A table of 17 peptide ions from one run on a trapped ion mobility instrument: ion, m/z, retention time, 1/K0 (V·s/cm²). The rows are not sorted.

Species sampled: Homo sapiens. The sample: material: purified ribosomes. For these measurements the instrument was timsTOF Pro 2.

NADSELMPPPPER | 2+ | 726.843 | 48.0 min | 0.943
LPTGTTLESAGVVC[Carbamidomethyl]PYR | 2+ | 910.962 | 69.0 min | 1.089
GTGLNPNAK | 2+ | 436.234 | 13.2 min | 0.776
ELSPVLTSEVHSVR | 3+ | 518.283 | 55.3 min | 0.844
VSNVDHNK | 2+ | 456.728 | 2.7 min | 0.774
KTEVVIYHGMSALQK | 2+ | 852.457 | 44.2 min | 1.130
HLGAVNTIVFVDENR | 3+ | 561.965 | 66.9 min | 0.879
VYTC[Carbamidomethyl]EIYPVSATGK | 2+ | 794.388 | 57.2 min | 1.071
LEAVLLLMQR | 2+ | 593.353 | 92.4 min | 0.898
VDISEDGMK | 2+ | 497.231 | 31.6 min | 0.822
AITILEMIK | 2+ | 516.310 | 92.0 min | 0.841
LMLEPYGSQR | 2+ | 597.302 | 52.4 min | 0.916
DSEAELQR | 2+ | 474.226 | 15.5 min | 0.798
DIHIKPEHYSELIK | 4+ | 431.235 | 48.0 min | 0.768
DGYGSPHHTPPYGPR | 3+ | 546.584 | 21.5 min | 0.786
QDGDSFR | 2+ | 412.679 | 12.1 min | 0.756
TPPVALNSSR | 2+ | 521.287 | 29.9 min | 0.834